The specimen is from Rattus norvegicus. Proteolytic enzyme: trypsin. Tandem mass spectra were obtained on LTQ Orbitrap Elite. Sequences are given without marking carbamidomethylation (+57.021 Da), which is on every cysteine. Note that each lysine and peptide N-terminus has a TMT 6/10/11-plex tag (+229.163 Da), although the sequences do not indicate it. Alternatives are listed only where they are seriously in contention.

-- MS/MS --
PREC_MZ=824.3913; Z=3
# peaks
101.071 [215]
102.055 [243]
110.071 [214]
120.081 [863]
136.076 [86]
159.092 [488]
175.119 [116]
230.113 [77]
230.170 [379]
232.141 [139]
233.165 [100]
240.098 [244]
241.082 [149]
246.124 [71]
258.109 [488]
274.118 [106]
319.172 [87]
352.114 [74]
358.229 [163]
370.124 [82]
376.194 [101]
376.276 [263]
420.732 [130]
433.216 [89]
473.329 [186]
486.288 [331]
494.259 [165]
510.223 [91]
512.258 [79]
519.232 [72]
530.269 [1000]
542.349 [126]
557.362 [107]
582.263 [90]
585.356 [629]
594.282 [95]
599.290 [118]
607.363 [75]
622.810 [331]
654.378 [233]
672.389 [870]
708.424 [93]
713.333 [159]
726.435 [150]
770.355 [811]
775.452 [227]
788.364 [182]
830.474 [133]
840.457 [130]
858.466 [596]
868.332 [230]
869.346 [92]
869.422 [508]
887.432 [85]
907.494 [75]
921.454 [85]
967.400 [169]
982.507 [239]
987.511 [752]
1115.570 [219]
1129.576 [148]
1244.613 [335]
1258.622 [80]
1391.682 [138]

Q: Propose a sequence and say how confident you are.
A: QQVSWEQEFLVGNS(ph)PGGSGR, very high

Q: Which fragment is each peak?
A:
175.119	y1
232.141	y2
319.172	y3
376.194	y4
433.216	y5
530.269	y6
868.332	y9
967.400	y10
358.229	b1
486.288	b2
585.356	b3
672.389	b4
858.466	b5
987.511	b6
1115.570	b7
1244.613	b8
1391.682	b9
512.258	y6-H2O
599.290	y7-H3PO4
713.333	y8-H3PO4
770.355	y9-H3PO4
869.422	y10-H3PO4
982.507	y11-H3PO4
1129.576	y12-H3PO4
1258.622	y13-H3PO4
654.378	b4-H2O
840.457	b5-H2O
557.362	a3
830.474	a5
230.113	int. EQ-CO
240.098	int. EQ-H2O
246.124	int. SW-CO
258.109	int. EQ
274.118	int. SW
101.071	imm Q
102.055	imm E
120.081	imm F
159.092	imm W
230.170	cleaved tag

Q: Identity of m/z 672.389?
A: m/z 672.389 is b4: the first 4 residues (QQVS), charge 1+.

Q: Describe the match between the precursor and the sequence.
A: From the calculated m/z, 824.3900, an error of +1.6 ppm follows.

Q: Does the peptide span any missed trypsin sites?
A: It has none.

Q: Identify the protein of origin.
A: Spindlin interactor and repressor of chromatin binding (Spindoc, A0A0G2KB48), residues 71 to 90.